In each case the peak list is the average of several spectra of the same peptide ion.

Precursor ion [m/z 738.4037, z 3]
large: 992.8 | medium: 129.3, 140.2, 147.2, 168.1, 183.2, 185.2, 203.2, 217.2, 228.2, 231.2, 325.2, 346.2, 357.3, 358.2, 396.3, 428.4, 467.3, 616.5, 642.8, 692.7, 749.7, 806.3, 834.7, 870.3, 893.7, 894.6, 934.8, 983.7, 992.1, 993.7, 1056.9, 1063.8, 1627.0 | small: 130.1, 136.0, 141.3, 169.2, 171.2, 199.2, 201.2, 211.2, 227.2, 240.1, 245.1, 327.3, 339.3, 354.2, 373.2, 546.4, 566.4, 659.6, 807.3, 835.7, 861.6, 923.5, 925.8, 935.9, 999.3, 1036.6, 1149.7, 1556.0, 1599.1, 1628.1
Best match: TEDEQLNVFRFPPLVAPIK (secure)
PTMs: none | Chemical formula: C103H161N25O29 | Bond coverage: 12 of 18 | Stretches of unproven order: F9-F11, P12-V15, P17-I18
Identified fragments:
147.2 → y1
203.2 → a2
231.2 → b2
339.3 → y3-H2O
346.2 → b3
357.3 → y3
358.2 → y3 13C
428.4 → y4
642.8 → y11++
692.7 → y12++
749.7 → y13++
806.3 → y14++
834.7 → y8
835.7 → y8 13C
870.3 → y15++
893.7 → b15++
925.8 → y16-H2O++
934.8 → y16++
992.1 → y17++
1056.9 → y18++

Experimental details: Species of origin: Zea mays. Dissociation method: HCD. Fragment m/z values are accurate only to about 0.5.